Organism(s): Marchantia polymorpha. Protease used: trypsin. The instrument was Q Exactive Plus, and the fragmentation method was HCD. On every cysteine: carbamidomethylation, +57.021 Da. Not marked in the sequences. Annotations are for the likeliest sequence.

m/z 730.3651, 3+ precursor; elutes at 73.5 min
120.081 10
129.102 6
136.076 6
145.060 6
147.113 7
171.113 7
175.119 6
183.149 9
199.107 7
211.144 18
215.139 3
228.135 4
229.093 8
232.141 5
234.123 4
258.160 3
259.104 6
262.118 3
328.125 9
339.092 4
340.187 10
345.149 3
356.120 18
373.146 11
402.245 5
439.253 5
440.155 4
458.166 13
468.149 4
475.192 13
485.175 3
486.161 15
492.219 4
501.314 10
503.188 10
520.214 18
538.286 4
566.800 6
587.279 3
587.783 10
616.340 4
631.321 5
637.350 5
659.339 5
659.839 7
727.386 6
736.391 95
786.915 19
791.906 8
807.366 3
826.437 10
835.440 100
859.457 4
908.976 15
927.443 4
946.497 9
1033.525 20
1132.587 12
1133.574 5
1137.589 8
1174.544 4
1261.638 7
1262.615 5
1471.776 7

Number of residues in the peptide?
Residue count: 21.

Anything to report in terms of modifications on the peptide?
No modifications to list.

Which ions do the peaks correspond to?
120.08 imm F, 145.06 b2, 171.11 int VA, 175.12 y1, 183.15 int PL-28, 199.11 int PT, 211.14 int PL, 228.14 int AVG, 229.09 int NN, 232.14 y2, 234.12 int NF-28, 259.10 b3, 262.12 int NF, 340.19 int PLE, 345.15 a4, 356.12 b4-17, 373.15 b4, 402.25 y4, 439.25 int PLEV, 492.22 a5, 501.31 y5, 503.19 b5-17, 520.21 b5, 538.29 int PTPLE, 566.80 y11^2+, 616.34 y6, 631.32 y12^2+, 637.35 int PTPLEV, 727.39 y14-18^2+, 736.39 y14^2+, 786.92 y15^2+, 826.44 y16-18^2+, 835.44 y16^2+, 859.46 y8, 908.98 y17^2+, 946.50 y9, 1033.53 y10, 1132.59 y11, 1261.64 y12, 1471.78 y14

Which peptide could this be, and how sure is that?
SGNNFPTPLEVSSKDDVAVGR
Est. probability: 99%

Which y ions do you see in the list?
y1, y2, y4, y5, y6, y8, y9, y10, y11, y12, y14, y15, y16 and y17.

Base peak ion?
You are looking at y16^2+ at m/z 835.440, which corresponds to the last 16 residues (PTPLEVSSKDDVAVGR), charge 2+.